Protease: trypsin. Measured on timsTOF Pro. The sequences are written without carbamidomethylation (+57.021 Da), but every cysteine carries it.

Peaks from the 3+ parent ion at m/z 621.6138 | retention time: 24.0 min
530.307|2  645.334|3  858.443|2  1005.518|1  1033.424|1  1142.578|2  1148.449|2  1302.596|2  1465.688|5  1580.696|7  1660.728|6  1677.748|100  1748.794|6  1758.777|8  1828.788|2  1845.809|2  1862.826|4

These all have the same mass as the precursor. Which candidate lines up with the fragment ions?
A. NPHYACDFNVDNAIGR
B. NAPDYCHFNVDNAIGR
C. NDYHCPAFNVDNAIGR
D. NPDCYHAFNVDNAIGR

NAPDYCHFNVDNAIGR, labeled B. Series b and y, matched ions: 5 for A, 10 for B, 5 for C and 5 for D.

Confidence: 0.99
Fragment annotation: y5 at 530.307 | y6 at 645.334 | y8 at 858.443 | y9 at 1005.518 | y10 at 1142.578 | y11 at 1302.596 | y12 at 1465.688 | y13 at 1580.696 | y14 at 1677.748 | y15 at 1748.794 | y14-NH3 at 1660.728 | prec at 1862.826